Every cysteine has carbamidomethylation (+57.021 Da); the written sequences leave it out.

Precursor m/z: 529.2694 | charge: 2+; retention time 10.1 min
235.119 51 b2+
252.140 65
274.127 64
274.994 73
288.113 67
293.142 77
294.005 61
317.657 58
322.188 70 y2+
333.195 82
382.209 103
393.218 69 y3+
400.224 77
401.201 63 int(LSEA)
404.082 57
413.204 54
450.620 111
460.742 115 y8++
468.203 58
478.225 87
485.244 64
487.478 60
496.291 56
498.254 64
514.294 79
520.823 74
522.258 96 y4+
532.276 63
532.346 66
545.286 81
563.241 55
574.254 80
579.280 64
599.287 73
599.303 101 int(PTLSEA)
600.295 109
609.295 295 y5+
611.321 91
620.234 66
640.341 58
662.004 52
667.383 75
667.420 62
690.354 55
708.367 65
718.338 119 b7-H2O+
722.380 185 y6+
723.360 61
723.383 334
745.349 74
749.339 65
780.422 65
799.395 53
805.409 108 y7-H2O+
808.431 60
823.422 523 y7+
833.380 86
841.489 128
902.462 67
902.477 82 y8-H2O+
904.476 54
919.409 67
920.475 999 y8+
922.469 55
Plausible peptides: {"HPTLSEAFR": "99%"}
Elemental formula: C47H72N14O14
Calculated mass: 1056.5352 Da
Cleavages seen: 7 of 8
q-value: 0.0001
Order taken from the database: F8-R9

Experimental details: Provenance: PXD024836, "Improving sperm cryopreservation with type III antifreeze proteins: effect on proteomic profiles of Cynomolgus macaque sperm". Experimental condition: organism: Macaca fascicularis; material: sperm. For digestion, trypsin was used. Analysis was carried out on timsTOF Pro.